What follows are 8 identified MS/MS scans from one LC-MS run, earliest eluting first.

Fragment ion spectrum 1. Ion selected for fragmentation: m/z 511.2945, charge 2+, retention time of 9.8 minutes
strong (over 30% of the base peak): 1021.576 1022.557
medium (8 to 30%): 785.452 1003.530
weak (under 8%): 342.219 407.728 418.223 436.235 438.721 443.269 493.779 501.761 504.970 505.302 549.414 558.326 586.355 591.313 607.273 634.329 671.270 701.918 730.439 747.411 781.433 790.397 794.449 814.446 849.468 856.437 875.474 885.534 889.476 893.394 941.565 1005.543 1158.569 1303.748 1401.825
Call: HVAQPTLQK
Match confidence: very likely, 90%
Formula: C45H76N14O13 | Monoisotopic mass: 1020.5716 Da | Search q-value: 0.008 | Protein match: Histone-lysine N-methyltransferase SETMAR (SETMAR, Q53H47)
Ion assignments: [(586.355, "y5"), (785.452, "y7"), (436.235, "b4"), (634.329, "b6"), (747.411, "b7"), (875.474, "b8"), (418.223, "b4-H2O"), (1021.576, "parent")]

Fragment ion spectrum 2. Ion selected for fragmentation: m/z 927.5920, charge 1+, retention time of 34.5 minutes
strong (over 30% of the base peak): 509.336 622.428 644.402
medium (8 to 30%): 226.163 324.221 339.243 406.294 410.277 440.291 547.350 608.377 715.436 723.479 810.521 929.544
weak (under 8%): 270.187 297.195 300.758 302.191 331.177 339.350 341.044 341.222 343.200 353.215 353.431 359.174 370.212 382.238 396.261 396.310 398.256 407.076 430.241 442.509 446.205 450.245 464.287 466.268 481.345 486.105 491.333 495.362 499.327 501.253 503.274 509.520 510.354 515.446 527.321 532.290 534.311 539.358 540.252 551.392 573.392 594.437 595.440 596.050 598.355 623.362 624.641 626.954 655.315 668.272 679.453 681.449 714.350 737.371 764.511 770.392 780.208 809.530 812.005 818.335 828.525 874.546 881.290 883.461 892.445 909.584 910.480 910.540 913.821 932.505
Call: VIAPKITSV
Match confidence: near certain, 99%
Formula: C43H78N10O12 | Monoisotopic mass: 926.5801 Da | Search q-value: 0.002 | Protein match: Msx2-interacting protein (SPEN, Q96T58)
Ion assignments: [(547.350, "y5"), (644.402, "y6"), (715.436, "y7"), (828.525, "y8"), (509.336, "b5"), (622.428, "b6"), (723.479, "b7"), (810.521, "b8"), (491.333, "b5-H2O"), (481.345, "a5"), (594.437, "a6"), (909.584, "parent-H2O"), (297.195, "int(APK)"), (339.243, "int(PKI)"), (410.277, "int(IAPK)"), (440.291, "int(PKIT)"), (527.321, "int(PKITS)")]

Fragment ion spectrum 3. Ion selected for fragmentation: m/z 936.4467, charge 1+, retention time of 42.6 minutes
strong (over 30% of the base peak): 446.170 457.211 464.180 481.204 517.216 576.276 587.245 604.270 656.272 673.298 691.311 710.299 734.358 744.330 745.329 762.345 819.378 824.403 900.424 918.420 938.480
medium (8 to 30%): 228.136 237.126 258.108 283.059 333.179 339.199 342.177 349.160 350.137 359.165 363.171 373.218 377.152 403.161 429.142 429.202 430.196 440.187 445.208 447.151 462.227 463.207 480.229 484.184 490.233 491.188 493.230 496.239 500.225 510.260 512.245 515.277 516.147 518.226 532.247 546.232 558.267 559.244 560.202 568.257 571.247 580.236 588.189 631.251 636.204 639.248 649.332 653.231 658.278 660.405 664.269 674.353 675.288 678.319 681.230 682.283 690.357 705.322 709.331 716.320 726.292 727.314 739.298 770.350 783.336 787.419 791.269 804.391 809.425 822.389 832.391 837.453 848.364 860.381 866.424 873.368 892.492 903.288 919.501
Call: NINDFSAGV
Match confidence: near certain, 99%
Formula: C40H61N11O15 | Monoisotopic mass: 935.4349 Da | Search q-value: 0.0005 | Protein match: Glutamine synthetase (GLUL, P15104)
Ion assignments: [(333.179, "y4"), (480.229, "y5"), (709.331, "y7"), (822.389, "y8"), (228.136, "b2"), (342.177, "b3"), (457.211, "b4"), (604.270, "b5"), (691.311, "b6"), (762.345, "b7"), (819.378, "b8"), (462.227, "y5-H2O"), (804.391, "y8-H2O"), (440.187, "b4-NH3"), (587.245, "b5-NH3"), (673.298, "b6-H2O"), (744.330, "b7-H2O"), (745.329, "b7-NH3"), (576.276, "a5"), (734.358, "a7"), (918.420, "parent-H2O"), (350.137, "int(DFS)"), (363.171, "int(FSAG)"), (377.152, "int(NDF)"), (464.180, "int(NDFS)"), (490.233, "int(INDF)")]

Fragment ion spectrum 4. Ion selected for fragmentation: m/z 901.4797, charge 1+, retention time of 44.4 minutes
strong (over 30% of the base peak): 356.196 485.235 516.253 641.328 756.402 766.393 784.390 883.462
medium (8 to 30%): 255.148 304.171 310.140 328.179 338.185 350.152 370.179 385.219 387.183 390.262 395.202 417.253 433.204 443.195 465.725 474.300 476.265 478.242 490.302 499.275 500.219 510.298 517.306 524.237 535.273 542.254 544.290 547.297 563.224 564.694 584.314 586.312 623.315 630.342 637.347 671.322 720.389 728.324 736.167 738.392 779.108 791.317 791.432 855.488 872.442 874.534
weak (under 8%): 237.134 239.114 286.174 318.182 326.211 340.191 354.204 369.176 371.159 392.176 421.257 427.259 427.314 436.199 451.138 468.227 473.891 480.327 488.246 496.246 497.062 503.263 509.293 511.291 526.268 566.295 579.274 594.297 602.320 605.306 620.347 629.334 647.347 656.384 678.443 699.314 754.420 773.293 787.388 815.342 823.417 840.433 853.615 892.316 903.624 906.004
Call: LFGVETHV
Match confidence: near certain, 99%
Formula: C42H64N10O12 | Monoisotopic mass: 900.4705 Da | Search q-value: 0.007 | Protein match: Isochorismatase domain-containing protein 1 (ISOC1, Q96CN7)
Ion assignments: [(255.148, "y2"), (356.196, "y3"), (485.235, "y4"), (584.314, "y5"), (641.328, "y6"), (318.182, "b3"), (417.253, "b4"), (647.347, "b6"), (784.390, "b7"), (237.134, "y2-H2O"), (338.185, "y3-H2O"), (566.295, "y5-H2O"), (623.315, "y6-H2O"), (629.334, "b6-H2O"), (766.393, "b7-H2O"), (756.402, "a7"), (883.462, "parent-H2O"), (304.171, "int(FGV)")]

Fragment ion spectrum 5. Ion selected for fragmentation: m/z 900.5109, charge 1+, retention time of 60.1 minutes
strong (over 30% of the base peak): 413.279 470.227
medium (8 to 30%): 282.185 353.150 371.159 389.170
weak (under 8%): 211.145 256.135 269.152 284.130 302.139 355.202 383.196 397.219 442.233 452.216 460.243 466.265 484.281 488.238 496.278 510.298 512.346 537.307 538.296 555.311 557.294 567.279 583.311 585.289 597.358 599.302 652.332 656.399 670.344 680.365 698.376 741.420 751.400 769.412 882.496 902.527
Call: DVSSVPLAI
Match confidence: near certain, 99%
Formula: C40H69N9O14 | Monoisotopic mass: 899.4964 Da | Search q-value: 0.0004 | Protein match: RNA-binding protein 39 (RBM39, Q14498)
Ion assignments: [(413.279, "y4"), (512.346, "y5"), (302.139, "b3"), (389.170, "b4"), (488.238, "b5"), (585.289, "b6"), (698.376, "b7"), (769.412, "b8"), (371.159, "b4-H2O"), (470.227, "b5-H2O"), (567.279, "b6-H2O"), (680.365, "b7-H2O"), (751.400, "b8-H2O"), (460.243, "a5"), (557.294, "a6"), (741.420, "a8"), (882.496, "parent-H2O"), (211.145, "int(PL)"), (282.185, "int(PLA)")]

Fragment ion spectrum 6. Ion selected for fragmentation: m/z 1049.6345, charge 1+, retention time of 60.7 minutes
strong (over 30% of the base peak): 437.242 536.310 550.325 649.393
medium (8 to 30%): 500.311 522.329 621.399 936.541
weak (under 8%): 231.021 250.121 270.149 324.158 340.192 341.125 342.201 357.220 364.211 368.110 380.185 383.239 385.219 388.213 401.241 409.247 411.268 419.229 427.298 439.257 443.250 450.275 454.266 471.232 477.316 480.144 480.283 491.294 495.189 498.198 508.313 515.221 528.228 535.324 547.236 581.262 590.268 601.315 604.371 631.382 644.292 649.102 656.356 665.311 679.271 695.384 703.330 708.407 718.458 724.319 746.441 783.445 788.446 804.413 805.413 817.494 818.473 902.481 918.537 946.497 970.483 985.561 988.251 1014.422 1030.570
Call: LPPEIVPATL
Match confidence: near certain, 99%
Formula: C50H84N10O14 | Monoisotopic mass: 1048.6168 Da | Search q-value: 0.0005
Ion assignments: [(401.241, "y4"), (500.311, "y5"), (936.541, "y9"), (437.242, "b4"), (550.325, "b5"), (649.393, "b6"), (746.441, "b7"), (817.494, "b8"), (918.537, "b9"), (631.382, "b6-H2O"), (409.247, "a4"), (522.329, "a5"), (621.399, "a6"), (718.458, "a7"), (270.149, "int(PAT)"), (324.158, "int(PPE)"), (340.192, "int(PEI)"), (342.201, "int(EIV)"), (439.257, "int(PEIV)"), (536.310, "int(PPEIV)")]

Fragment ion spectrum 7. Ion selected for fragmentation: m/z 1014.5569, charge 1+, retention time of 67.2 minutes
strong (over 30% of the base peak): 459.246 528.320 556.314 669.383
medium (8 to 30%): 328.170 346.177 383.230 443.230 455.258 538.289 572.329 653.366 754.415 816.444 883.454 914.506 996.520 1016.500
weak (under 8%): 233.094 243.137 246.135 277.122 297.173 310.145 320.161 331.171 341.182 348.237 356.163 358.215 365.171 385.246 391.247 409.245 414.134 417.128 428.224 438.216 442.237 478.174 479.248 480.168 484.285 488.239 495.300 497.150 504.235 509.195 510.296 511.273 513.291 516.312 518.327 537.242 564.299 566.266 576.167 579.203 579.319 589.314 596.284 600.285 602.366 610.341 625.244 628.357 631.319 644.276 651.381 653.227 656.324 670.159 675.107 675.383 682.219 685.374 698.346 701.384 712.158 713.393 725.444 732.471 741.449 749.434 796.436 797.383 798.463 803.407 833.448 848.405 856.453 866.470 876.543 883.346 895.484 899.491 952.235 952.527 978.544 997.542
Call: TPFPLPTEL
Match confidence: near certain, 99%
Formula: C49H75N9O14 | Monoisotopic mass: 1013.5433 Da | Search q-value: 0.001 | Protein match: UPF0606 protein KIAA1549 (KIAA1549, Q9HCM3)
Ion assignments: [(459.246, "y4"), (572.329, "y5"), (669.383, "y6"), (816.444, "y7"), (346.177, "b3"), (443.230, "b4"), (556.314, "b5"), (653.366, "b6"), (754.415, "b7"), (883.454, "b8"), (243.137, "y2-H2O"), (528.320, "a5"), (358.215, "int(FPL)"), (409.245, "int(PLPT)"), (538.289, "int(PLPTE)")]

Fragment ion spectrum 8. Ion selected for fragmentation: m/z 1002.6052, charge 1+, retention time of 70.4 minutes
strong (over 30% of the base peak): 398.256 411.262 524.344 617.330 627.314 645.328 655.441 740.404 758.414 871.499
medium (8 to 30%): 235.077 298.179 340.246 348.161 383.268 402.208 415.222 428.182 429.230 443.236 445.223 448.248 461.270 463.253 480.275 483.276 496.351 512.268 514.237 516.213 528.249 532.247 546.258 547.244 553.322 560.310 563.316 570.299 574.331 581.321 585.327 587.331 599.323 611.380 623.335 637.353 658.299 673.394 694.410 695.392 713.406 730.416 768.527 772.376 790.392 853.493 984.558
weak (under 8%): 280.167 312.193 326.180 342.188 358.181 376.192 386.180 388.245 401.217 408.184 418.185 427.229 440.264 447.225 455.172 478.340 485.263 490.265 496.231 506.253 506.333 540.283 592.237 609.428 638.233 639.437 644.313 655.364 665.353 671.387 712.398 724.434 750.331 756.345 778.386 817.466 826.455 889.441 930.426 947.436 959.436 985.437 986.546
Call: SM[Oxidation]LPTVLII
Match confidence: near certain, 99%
Formula: C46H83N9O13S | Monoisotopic mass: 1001.5831 Da | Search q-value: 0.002 | Protein match: Mitochondrial inner membrane m-AAA protease component AFG3L2 (AFG3L2, Q9Y4W6)
Ion assignments: [(655.441, "y6"), (768.527, "y7"), (235.077, "b2"), (348.161, "b3"), (546.258, "b5"), (645.328, "b6"), (758.414, "b7"), (871.499, "b8"), (528.249, "b5-H2O"), (627.314, "b6-H2O"), (694.410, "b7-CH4SO"), (740.404, "b7-H2O"), (853.493, "b8-H2O"), (617.330, "a6"), (730.416, "a7"), (280.167, "int(PTV-H2O)"), (298.179, "int(PTV)"), (312.193, "int(LPT)"), (358.181, "int(M[Oxidation]LP)"), (411.262, "int(LPTV)"), (524.344, "int(PTVLI)")]

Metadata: The sample comes from Homo sapiens. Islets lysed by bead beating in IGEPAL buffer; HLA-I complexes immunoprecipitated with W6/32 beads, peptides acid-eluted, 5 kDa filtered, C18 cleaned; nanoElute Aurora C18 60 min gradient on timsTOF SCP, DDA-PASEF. Sample conditions: material: pancreatic islets; clinical group: non-diabetic donor; treatment: none (untreated); extract: HLA class I-bound peptides (W6/32 immunoprecipitation). The analysis was done without digesting the sample with a protease. The data come from timsTOF SCP.